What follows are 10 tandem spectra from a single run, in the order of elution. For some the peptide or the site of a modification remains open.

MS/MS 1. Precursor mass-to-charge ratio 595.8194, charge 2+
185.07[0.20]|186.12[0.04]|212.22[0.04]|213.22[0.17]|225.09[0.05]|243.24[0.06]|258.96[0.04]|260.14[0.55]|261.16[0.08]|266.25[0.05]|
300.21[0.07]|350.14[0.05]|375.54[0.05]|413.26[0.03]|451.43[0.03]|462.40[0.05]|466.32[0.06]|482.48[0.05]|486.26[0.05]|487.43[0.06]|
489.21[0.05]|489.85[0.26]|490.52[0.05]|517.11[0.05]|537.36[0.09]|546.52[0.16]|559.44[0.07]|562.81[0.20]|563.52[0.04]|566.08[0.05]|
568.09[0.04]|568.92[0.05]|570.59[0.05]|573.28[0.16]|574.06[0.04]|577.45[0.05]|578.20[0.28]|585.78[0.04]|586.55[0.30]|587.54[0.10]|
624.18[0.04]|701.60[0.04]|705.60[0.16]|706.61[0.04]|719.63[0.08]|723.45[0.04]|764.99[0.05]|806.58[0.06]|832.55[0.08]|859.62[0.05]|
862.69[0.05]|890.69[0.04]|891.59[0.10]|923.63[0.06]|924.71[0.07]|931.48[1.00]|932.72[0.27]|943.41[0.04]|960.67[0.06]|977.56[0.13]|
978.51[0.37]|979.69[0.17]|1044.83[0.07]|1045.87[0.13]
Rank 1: VLSGEDKSN(deam)IK
Probability correct: 99%
Share of listed intensity explained: 52%; Cleavages seen: 6 of 10; Precursor neutral mass: 1189.624 Da; Stretches of unproven order: G4-E5, D6-K7, S8-N9, I10-K11
Fragment assignments: 260.14: y2, 462.40: y4, 705.60: y6, 891.59: y8, 978.51: y9, 489.85: y9++, 546.52: y10++, 213.22: b2, 300.21: b3, 486.26: b5, 931.48: b9, 243.24: y2-NH3, 537.36: y10-H2O++, 185.07: a2, 573.28: y5-NH3 or a6, 706.61: y6 isotope, 979.69: y9 isotope

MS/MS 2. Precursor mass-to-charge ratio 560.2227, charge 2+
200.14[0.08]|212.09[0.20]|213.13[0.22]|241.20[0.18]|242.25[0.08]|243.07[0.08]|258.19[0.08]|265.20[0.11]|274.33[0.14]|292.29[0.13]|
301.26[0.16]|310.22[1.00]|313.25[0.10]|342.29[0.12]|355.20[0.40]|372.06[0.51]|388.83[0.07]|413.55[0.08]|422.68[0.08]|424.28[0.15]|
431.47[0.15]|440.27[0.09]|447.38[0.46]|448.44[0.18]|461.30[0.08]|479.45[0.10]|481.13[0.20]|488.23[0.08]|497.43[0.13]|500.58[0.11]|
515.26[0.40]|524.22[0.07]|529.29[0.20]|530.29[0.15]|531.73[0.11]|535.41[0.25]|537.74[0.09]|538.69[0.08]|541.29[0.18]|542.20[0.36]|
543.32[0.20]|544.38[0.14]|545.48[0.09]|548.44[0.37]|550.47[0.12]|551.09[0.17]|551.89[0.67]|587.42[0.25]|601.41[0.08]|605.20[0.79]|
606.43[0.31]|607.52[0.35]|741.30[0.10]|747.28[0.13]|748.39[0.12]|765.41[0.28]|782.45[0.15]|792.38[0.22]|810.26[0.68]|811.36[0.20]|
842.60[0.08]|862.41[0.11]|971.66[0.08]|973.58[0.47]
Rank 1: C(cam)PN(-nh3)C(cam)GTHYK
Probability correct: 75%
Precursor neutral mass: 1118.431 Da
Fragment assignments: 310.22: y2, 447.38: y3, 548.44: y4, 605.20: y5, 765.41: y6, 862.41: y7, 258.19: b2, 355.20: b3, 515.26: b4, 810.26: b7, 973.58: b8, 292.29: y2-H2O, 587.42: y5-H2O, 422.68: y7-H2O++, 792.38: b7-H2O, 448.44: y3 isotope, 811.36: b7 isotope

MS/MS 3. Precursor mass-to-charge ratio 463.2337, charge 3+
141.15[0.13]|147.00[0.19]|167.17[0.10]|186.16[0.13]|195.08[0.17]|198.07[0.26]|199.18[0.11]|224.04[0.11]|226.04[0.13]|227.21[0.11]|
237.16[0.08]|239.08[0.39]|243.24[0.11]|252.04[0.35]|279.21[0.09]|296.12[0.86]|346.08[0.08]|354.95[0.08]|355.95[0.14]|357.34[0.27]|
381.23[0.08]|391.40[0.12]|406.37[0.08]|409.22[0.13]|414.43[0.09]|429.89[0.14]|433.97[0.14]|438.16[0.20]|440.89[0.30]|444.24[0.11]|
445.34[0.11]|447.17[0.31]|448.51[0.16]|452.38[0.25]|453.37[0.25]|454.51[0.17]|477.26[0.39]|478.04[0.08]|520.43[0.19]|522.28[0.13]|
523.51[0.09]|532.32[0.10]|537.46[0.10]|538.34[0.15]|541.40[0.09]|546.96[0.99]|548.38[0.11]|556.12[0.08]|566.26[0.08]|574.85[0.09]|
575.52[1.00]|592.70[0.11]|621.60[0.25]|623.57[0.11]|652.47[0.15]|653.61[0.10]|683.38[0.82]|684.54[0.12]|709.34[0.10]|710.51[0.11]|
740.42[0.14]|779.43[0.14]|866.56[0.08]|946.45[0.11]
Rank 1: (cam)-THPETLDKFDK
Probability correct: 35%
Alternative assignments: TH(cam)PETLDKFDK (confidence 30%)
Positional isomers that this scan does not fully resolve.
Precursor neutral mass: 1386.679 Da
Fragment assignments, assuming the first: 147.00: y1, 409.22: y3, 537.46: y4, 652.47: y5, 866.56: y7, 433.97: y7++, 546.96: y9++, 296.12: b2, 522.28: b4, 621.60: b10++

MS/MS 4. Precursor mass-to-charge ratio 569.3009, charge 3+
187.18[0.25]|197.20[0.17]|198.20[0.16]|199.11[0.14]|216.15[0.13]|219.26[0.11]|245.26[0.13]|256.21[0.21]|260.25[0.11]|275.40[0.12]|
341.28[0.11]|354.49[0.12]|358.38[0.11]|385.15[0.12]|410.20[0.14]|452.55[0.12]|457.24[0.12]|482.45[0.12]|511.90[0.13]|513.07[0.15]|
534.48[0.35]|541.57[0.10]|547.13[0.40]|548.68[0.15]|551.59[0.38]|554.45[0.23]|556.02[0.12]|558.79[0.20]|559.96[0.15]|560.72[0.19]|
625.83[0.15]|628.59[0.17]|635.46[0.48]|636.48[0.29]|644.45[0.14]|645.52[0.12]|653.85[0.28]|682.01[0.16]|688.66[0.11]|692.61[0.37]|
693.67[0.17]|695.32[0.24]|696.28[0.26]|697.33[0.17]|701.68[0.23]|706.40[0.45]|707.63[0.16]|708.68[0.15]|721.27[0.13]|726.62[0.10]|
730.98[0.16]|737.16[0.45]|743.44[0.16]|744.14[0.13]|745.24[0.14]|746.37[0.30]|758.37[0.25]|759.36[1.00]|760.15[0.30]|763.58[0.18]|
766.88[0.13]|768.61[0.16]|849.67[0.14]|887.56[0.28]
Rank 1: SKQLED(cam)ELATMQKK
Probability correct: 50%
Alternative assignments: SKQLEDE(cam)LATMQKK (confidence 15%); SKQLE(cam)DELATMQKK (confidence 10%)
Positional isomers that this scan does not fully resolve.
Precursor neutral mass: 1704.881 Da
Fragment assignments, assuming the first: 275.40: y2, 534.48: y4, 635.46: y5, 706.40: y6, 682.01: y11++, 216.15: b2, 457.24: b4, 758.37: b6, 887.56: b7

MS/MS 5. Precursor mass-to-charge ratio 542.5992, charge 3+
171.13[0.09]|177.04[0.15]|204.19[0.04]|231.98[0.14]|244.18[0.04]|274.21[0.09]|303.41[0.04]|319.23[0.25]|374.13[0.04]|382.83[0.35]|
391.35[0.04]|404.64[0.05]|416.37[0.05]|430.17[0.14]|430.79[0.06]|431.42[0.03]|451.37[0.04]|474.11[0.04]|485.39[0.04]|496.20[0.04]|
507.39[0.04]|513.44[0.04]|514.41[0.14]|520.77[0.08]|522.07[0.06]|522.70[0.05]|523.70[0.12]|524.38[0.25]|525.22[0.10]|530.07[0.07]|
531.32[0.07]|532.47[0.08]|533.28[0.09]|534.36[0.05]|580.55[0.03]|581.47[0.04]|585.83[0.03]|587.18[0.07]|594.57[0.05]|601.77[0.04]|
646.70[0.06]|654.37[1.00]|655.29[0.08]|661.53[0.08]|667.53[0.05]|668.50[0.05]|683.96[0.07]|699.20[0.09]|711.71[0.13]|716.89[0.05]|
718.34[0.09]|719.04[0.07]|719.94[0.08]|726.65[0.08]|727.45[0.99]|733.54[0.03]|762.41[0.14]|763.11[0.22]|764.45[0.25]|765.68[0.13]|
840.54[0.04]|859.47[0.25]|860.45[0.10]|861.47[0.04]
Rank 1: (cam)-FNPETDFLTGKDGK
Probability correct: 55%
Precursor neutral mass: 1624.776 Da
Fragment assignments: 204.19: y2, 718.34: y7, 416.37: b3, 177.04: a1, 319.23: y3 or b2, 654.37: y12++ or b11++, 711.71: y13++ or b12++

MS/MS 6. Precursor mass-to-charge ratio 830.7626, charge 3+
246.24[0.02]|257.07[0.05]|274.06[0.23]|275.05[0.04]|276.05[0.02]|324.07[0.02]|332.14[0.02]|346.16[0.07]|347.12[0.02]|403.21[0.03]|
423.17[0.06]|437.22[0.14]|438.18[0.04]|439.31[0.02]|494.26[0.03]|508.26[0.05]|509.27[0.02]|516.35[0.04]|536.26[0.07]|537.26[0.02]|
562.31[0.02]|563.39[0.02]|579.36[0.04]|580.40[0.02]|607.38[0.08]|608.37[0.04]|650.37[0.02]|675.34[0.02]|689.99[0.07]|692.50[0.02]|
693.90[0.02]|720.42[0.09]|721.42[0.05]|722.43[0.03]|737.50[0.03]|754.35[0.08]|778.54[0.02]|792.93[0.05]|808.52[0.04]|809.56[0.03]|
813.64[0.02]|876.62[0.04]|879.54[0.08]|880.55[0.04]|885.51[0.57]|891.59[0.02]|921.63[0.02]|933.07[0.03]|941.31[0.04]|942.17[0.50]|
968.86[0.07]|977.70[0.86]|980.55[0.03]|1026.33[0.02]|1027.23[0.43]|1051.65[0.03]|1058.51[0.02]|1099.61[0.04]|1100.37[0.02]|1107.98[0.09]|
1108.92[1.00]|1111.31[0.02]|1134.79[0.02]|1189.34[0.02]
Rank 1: (cam)-GPAGPNGIPGEKGPPGERGGPGPAGPR
Probability correct: 35%
Precursor neutral mass: 2489.266 Da
Fragment assignments: 1107.98: y12, 808.52: y17++, 885.51: y19++, 942.17: y20++, 1027.23: y22++, 437.22: b5, 692.50: b15++, 720.42: b16++, 438.18: b5 isotope

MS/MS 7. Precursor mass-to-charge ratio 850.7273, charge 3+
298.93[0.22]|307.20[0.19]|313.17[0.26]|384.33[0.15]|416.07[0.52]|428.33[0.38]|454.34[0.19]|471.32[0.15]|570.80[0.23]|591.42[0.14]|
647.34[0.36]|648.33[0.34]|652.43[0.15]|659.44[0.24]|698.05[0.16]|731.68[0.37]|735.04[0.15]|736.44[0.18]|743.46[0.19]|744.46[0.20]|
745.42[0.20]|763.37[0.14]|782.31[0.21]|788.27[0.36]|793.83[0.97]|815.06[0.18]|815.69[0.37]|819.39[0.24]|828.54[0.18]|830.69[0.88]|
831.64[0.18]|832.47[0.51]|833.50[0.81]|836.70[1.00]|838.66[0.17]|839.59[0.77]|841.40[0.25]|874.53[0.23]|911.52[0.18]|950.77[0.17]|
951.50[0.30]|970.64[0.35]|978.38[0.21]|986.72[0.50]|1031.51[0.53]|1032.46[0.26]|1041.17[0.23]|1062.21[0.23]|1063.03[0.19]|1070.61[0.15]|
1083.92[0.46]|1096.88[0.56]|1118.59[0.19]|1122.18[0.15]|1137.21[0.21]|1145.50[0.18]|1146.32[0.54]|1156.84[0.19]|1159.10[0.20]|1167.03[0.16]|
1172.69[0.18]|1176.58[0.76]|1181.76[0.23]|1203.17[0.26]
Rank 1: (carb)-EWGYASHNGPDHWHELYPIAK
Probability correct: 85%
Share of listed intensity explained: 31%; Cleavages seen: 12 of 20; Precursor neutral mass: 2549.160 Da; Stretches of unproven order: A5-H7, N8-D11, E15-L16, P18-I19, A20-K21
Fragment assignments: 428.33: y4, 591.42: y5, 833.50: y7, 970.64: y8, 1156.84: y9, 647.34: y10++, 986.72: y17++, 1096.88: y19++, 731.68: y19+++, 793.83: y20+++, 416.07: b3, 874.53: b7, 698.05: b12++, 1062.21: b17++, 1167.03: b19++, 313.17: y3-H2O

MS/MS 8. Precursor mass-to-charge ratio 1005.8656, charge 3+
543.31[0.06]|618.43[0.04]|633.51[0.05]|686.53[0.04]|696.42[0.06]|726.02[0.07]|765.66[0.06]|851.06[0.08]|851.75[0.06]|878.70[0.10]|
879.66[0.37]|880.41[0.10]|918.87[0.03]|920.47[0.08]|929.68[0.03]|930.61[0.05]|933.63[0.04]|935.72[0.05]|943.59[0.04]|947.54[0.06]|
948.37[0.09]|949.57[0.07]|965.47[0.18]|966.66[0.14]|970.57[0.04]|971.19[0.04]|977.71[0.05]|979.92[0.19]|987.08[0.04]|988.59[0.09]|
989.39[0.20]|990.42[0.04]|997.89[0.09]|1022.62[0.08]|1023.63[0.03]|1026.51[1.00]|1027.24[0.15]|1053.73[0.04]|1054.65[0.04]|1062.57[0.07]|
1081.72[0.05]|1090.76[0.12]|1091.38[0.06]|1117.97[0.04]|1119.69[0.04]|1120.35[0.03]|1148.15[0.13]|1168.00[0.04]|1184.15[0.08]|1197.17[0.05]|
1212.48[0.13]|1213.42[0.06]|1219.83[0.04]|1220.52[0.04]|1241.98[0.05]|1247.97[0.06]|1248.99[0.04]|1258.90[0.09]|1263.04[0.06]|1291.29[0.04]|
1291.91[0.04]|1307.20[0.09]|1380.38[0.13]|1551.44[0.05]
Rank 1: no confident match
Precursor neutral mass: 3014.575 Da

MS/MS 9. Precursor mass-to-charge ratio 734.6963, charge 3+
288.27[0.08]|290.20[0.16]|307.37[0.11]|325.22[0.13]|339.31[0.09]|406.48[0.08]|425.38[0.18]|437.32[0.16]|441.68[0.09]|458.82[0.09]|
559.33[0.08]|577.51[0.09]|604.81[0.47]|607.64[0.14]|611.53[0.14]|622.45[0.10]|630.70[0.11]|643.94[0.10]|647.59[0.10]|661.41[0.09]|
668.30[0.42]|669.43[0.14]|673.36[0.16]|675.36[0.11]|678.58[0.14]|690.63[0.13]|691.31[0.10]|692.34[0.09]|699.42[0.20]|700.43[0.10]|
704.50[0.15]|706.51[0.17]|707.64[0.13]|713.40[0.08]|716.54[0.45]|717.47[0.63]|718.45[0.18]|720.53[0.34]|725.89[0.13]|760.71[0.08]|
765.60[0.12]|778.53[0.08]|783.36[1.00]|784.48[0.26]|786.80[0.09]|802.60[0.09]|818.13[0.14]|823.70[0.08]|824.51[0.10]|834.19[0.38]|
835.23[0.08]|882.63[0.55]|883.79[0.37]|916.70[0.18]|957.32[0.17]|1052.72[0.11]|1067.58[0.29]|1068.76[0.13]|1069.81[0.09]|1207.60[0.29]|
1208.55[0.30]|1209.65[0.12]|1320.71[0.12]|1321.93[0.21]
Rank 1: (carb)-VFFVHEGYQGLVDGGEHIR
Probability correct: 85%
Share of listed intensity explained: 41%; Cleavages seen: 13 of 18; Precursor neutral mass: 2201.067 Da; Stretches of unproven order: V1-F2, G7-Q9, G15-E16, I18-R19
Fragment assignments: 288.27: y2, 425.38: y3, 611.53: y5, 668.30: y6, 783.36: y7, 882.63: y8, 1052.72: y10, 765.60: y14++, 834.19: y15++, 957.32: y17++, 290.20: b2, 437.32: b3, 673.36: b5, 802.60: b6, 1207.60: b10, 1320.71: b11, 669.43: y6 isotope, 784.48: y7 isotope, 883.79: y8 isotope

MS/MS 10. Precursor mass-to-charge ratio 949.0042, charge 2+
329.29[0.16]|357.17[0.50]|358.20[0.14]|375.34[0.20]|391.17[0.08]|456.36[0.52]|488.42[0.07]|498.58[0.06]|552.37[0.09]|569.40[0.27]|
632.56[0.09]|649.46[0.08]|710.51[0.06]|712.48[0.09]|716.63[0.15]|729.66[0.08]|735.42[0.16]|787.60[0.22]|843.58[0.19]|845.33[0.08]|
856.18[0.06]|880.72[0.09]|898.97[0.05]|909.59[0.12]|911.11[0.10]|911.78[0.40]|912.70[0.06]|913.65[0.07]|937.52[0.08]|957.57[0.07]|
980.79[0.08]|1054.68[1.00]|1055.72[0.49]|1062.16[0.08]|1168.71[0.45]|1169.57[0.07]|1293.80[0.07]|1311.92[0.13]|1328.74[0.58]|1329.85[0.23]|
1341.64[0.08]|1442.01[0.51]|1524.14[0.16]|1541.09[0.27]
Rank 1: (cam)-WLVLC(cam)NPGLAEVIAER
Probability correct: 60%
Precursor neutral mass: 1895.994 Da
Fragment assignments: 375.34: y3, 488.42: y4, 716.63: y6, 787.60: y7, 957.57: y9, 1054.68: y10, 1168.71: y11, 1328.74: y12, 1442.01: y13, 1541.09: y14, 357.17: b2, 456.36: b3, 569.40: b4, 729.66: b5, 843.58: b6, 980.79: b8-NH3, 1293.80: b11-NH3, 329.29: a2, 712.48: y13-H2O++ or b5-NH3, 358.20: b2 isotope, 1055.72: y10 isotope, 1169.57: y11 isotope, 1329.85: y12 isotope

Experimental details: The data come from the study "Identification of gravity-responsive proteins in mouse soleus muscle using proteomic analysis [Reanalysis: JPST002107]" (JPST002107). The sample was sourced from Mus musculus. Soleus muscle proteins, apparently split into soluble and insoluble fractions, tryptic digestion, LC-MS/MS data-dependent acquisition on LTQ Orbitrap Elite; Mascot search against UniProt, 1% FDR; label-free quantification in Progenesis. Sample conditions: strain: C57BL/6J; material: soleus muscle; treatment: spaceflight. The proteins had been digested by trypsin. Source instrument: LTQ Orbitrap Elite. Low-resolution MS/MS; allow 0.5 m/z on fragment masses.